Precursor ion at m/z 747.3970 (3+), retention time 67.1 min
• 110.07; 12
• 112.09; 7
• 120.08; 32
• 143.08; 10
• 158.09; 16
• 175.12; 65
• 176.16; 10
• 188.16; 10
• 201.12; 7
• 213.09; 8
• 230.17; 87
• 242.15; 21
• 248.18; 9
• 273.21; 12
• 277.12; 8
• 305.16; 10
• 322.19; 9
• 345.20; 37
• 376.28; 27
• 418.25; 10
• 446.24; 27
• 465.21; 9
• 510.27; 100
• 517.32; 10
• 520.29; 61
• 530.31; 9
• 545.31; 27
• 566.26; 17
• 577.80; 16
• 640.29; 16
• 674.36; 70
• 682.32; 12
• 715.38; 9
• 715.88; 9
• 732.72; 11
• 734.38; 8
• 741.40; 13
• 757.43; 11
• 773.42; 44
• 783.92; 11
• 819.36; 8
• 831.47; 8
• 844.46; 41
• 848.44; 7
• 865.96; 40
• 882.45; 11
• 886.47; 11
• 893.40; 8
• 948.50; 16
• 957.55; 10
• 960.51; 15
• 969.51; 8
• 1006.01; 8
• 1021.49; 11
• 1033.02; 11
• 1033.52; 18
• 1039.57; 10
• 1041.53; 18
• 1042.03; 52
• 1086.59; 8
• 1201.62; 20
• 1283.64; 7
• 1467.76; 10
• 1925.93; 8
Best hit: (tmt)-DTVEVALEDK(tmt)GDSTFR (prob. 99%)
Modified residues: a TMT 6/10/11-plex tag on the N-terminus and a TMT 6/10/11-plex tag on K10
Calculated monoisotopic mass: 2239.1738 Da
Precursor mass error: -2.1 ppm
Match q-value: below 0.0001
Measured neutral mass: 2239.169 Da
Matched peaks:
• 110.07; 12 [unknown]
• 112.09; 7 [immonium R-NH3]
• 120.08; 32 [immonium F]
• 143.08; 10 [unknown]
• 158.09; 16 [y1-NH3]
• 175.12; 65 [y1]
• 176.16; 10 [unknown]
• 188.16; 10 [unknown]
• 201.12; 7 [internal TV]
• 213.09; 8 [unknown]
• 230.17; 87 [cleaved tag]
• 242.15; 21 [unknown]
• 248.18; 9 [unknown]
• 273.21; 12 [unknown]
• 277.12; 8 [unknown]
• 305.16; 10 [y2-NH3]
• 322.19; 9 [y2]
• 345.20; 37 [b1]
• 376.28; 27 [unknown]
• 418.25; 10 [a2]
• 446.24; 27 [b2]
• 465.21; 9 [unknown]
• 510.27; 100 [y4]
• 517.32; 10 [a3]
• 520.29; 61 [y7²⁺]
• 530.31; 9 [internal DK(tmt)G]
• 545.31; 27 [b3]
• 566.26; 17 [unknown]
• 577.80; 16 [y8²⁺]
• 640.29; 16 [unknown]
• 674.36; 70 [b4]
• 682.32; 12 [y6]
• 715.38; 9 [unknown]
• 715.88; 9 [unknown]
• 732.72; 11 [unknown]
• 734.38; 8 [y11²⁺]
• 741.40; 13 [prec-H2O³⁺]
• 757.43; 11 [unknown]
• 773.42; 44 [b5]
• 783.92; 11 [y12²⁺]
• 819.36; 8 [unknown]
• 831.47; 8 [unknown]
• 844.46; 41 [b6]
• 848.44; 7 [y13²⁺]
• 865.96; 40 [b12²⁺]
• 882.45; 11 [unknown]
• 886.47; 11 [unknown]
• 893.40; 8 [unknown]
• 948.50; 16 [y15²⁺]
• 957.55; 10 [b7]
• 960.51; 15 [unknown]
• 969.51; 8 [unknown]
• 1006.01; 8 [unknown]
• 1021.49; 11 [unknown]
• 1033.02; 11 [unknown]
• 1033.52; 18 [unknown]
• 1039.57; 10 [y7]
• 1041.53; 18 [unknown]
• 1042.03; 52 [unknown]
• 1086.59; 8 [b8]
• 1201.62; 20 [b9]
• 1283.64; 7 [y9]
• 1467.76; 10 [y11]
• 1925.93; 8 [unknown]

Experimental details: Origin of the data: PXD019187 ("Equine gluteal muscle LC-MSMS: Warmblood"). This sample is of Equus caballus origin. Experimental condition: strain: Warmblood; material: gluteus medius muscle; mixed groups: myofibrillar myopathy and control horses in one TMT10 set; extract: RIPA buffer protein extract, tryptic peptides. The proteins underwent trypsin digestion. Instrument for these spectra: Q Exactive HF.